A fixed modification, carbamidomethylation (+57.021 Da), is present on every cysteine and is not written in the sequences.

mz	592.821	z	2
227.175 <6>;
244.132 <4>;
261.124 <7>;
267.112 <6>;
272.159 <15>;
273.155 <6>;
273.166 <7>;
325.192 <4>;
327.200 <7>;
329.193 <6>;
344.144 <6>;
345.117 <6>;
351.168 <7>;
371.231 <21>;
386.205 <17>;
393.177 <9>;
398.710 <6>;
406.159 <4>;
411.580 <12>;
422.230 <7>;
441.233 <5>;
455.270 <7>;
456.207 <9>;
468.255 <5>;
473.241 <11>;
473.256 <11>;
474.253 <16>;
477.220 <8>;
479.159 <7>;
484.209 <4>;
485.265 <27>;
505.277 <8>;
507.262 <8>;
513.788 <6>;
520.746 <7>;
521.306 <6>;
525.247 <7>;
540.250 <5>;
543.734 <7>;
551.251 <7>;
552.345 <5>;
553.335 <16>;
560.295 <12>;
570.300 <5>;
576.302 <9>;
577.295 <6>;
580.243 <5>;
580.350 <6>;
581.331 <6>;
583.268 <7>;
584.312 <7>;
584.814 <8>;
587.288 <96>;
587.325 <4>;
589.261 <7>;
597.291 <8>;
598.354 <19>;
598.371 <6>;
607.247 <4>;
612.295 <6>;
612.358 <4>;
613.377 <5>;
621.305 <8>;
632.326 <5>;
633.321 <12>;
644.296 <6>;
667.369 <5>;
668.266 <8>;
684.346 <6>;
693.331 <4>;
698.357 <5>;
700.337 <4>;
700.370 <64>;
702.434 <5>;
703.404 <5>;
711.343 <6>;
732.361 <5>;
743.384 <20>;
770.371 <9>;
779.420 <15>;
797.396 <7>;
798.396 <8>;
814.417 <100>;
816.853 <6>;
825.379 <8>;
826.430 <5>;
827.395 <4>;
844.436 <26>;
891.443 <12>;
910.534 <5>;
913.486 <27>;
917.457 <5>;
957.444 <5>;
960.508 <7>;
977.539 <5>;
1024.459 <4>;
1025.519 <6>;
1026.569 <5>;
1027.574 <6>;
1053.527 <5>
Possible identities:
1) SALVNINGSPGR | secure
Modified residues: none | Molecular formula: C49H85N17O17 | Stretches of unproven order: S1-A2, G8-S9, P10-R12
Peak labels:
329.19 y3
473.24 y5
587.29 y6
700.37 y7
814.42 y8
913.49 y9
1026.57 y10
513.79 y10++
272.16 b3
371.23 b4
485.27 b5
598.35 b6
797.40 y8-NH3
398.71 y8-H2O++
505.28 y10-NH3++
580.35 b6-H2O
581.33 b6-NH3
584.31 precursor-NH3++
327.20 internal LVN
584.81 precursor-NH3++ isotope
1027.57 y10 isotope

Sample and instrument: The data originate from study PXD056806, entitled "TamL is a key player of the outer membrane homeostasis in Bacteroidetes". Species of origin: Flavobacterium johnsoniae. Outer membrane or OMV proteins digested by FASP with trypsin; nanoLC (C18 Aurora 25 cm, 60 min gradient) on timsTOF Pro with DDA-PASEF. Sample details: medium: CYE medium. For digestion, trypsin was used. Tandem mass spectra were obtained on timsTOF Pro.